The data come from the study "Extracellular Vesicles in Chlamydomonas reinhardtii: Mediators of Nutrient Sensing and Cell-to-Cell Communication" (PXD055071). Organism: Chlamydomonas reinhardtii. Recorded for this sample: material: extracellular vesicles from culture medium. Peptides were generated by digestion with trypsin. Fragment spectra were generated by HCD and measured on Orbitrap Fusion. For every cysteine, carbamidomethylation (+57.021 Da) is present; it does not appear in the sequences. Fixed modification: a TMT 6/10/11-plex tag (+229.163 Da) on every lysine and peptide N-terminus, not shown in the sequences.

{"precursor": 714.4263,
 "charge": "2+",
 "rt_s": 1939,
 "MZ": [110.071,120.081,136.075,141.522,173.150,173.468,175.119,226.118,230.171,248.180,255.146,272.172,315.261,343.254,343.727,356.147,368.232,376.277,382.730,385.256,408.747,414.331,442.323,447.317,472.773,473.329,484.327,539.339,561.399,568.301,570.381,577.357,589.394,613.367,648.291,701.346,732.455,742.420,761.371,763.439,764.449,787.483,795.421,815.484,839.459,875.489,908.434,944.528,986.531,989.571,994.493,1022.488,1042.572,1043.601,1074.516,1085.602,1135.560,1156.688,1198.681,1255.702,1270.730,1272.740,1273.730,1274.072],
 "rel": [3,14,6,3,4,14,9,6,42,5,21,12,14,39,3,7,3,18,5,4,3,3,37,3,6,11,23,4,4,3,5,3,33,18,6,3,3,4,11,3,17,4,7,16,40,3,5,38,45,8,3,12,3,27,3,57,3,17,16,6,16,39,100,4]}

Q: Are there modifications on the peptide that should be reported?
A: No.

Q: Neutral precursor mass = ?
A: 1426.838 Da, the result of (m/z minus 1.00728) times 2.

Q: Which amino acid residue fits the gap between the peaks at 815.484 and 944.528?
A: The two peaks differ by 129.044; this matches glutamate (E), residue mass 129.043.

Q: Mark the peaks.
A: 175.119 (y1 +R), 272.172 (y2 +P), 385.256 (y3 +L), 484.327 (y4 +V), 613.367 (y5 +E), 742.420 (y6 +E), 839.459 (y7 +P), 986.531 (y8 +F), 1085.602 (y9 +V), 343.254 (b1 +L), 442.323 (b2 +V), 589.394 (b3 +F), 815.484 (b5 +PE), 944.528 (b6 +E), 1043.601 (b7 +V), 1156.688 (b8 +L), 255.146 (y2-17), 368.232 (y3-17), 315.261 (a1), 414.331 (a2), 561.399 (a3), 356.147 (internal-PEE), 568.301 (internal-PEEVL), 120.081 (immonium F), 230.171 (intact tag)

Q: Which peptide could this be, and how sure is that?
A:
1. LVFPEEVLPR (99%)

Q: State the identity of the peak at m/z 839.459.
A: m/z 839.459 corresponds to y7, i.e. the last 7 residues (PEEVLPR), charge 1+.